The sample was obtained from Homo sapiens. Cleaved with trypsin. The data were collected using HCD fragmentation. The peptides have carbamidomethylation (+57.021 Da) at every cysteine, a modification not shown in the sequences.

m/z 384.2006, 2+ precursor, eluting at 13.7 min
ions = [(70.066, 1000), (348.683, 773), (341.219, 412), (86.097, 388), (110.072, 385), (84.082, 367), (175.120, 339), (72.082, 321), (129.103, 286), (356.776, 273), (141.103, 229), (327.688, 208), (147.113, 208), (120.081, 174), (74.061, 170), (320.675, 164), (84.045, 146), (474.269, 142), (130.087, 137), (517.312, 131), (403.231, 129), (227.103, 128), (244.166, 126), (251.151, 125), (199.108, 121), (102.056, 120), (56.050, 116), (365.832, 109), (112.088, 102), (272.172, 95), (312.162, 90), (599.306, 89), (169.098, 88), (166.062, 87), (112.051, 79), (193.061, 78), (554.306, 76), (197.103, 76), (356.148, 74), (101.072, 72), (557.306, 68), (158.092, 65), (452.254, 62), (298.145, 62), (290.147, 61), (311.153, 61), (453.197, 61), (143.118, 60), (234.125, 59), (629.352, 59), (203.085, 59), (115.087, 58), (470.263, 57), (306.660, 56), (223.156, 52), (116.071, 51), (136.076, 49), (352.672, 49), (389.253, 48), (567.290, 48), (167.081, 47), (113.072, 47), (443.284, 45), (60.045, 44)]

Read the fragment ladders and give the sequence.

The precursor at m/z 384.2006 with charge 2+ has a neutral mass of 766.387 Da.

y series, reading in from the C-terminus, initial value water plus a proton (19.018):
y1 147.113: +128.095 = K
y2 244.166: +97.053 = P
y3 341.219: +97.053 = P
y4 470.263: +129.044 = E
y5 599.306: +129.043 = E
Gap from the last y ion to MH+: 168.09 = perhaps A + P (order unknown)

Partial sequence: [168.09]EEPPK.

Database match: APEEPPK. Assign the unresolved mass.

168.09 Da is AP, whose residues add up to 168.090.
Whole peptide: calculated 766.386 Da, measured 766.387.

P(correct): 0.99
Peak annotations:
immonium P: 70.066
immonium E-H2O: 84.045
immonium K-NH3: 84.082
immonium E: 102.056
y(1)-H2O: 129.103
y(1)-NH3: 130.087
a(2): 141.103
y(1): 147.113
b(2): 169.098
y(2): 244.166
y(3): 341.219
y(6)^2: 348.683
internal PEE: 356.148
y(4)-H2O: 452.254
internal PEEP: 453.197
y(4): 470.263
y(5): 599.306